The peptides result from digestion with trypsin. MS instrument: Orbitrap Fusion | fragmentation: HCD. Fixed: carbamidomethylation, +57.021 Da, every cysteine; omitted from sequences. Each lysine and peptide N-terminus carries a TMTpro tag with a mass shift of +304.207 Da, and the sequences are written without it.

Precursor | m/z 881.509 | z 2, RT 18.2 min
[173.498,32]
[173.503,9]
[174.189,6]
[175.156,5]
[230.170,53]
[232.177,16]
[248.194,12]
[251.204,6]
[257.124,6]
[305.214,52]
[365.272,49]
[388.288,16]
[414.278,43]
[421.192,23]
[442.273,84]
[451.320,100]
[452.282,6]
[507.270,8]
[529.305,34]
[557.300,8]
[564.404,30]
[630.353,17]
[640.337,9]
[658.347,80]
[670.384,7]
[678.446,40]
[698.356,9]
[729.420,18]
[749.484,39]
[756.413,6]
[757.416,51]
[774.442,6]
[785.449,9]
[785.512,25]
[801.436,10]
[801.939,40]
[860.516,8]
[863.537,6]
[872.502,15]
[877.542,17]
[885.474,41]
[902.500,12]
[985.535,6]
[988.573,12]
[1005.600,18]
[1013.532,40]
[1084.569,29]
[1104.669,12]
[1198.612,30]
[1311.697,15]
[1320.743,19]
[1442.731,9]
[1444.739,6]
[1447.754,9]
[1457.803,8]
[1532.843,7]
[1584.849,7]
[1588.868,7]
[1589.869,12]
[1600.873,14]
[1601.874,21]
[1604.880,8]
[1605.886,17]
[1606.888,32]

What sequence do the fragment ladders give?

The precursor is at m/z 881.509, its charge is 2+, and its neutral mass is 1761.003 Da.

y-ion ladder, read starting at the C-terminus, from H2O plus a proton (19.018):
y1 451.320: +432.302 = K(+304.21)
y2 564.404: +113.084 = L/I
y3 678.446: +114.042 = N
y4 749.484: +71.038 = A
y5 877.542: +128.058 = Q
y6 1005.600: +128.058 = Q
y7 1104.669: +99.069 = V
y9 1320.743: +216.074 = possibly D + T, or E + S (order not shown)
From the end of the y ladder to the whole peptide (MH+): 441.27 = H with the terminal +304.21

The b-ion series, read from the N-terminus, with a start of 1.007 (one proton):
b1 442.273: +441.266 = H with the terminal +304.21
b2 529.305: +87.032 = S
b3 658.347: +129.042 = E
b4 757.416: +99.069 = V
b5 885.474: +128.058 = Q
b6 1013.532: +128.058 = Q
b7 1084.569: +71.037 = A
b8 1198.612: +114.043 = N
b9 1311.697: +113.085 = L/I
Mass difference, last b ion to MH+ minus H2O: 432.30 = K(+304.21)

The peptide assignment is HSEVQQANLK, for which the calculated mass is 1761.003 Da. The steps do not tell L from I, so the letters chosen there are not shown by the ladders.

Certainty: 0.99
Annotation:
| m/z | ion |
|---|---|
| 257.124 | internal-QQ |
| 305.214 | cleaved tag |
| 414.278 | a1 |
| 442.273 | b1 |
| 451.320 | y1 |
| 507.270 | b6^2+ |
| 529.305 | b2 |
| 564.404 | y2 |
| 630.353 | a3 |
| 640.337 | b3-18 |
| 658.347 | b3 |
| 678.446 | y3 |
| 729.420 | a4 |
| 749.484 | y4 |
| 757.416 | b4 |
| 860.516 | y5-17 |
| 872.502 | precursor-18^2+ |
| 877.542 | y5 |
| 885.474 | b5 |
| 985.535 | a6 |
| 988.573 | y6-17 |
| 1005.600 | y6 |
| 1013.532 | b6 |
| 1084.569 | b7 |
| 1104.669 | y7 |
| 1198.612 | b8 |
| 1311.697 | b9 |
| 1320.743 | y9 |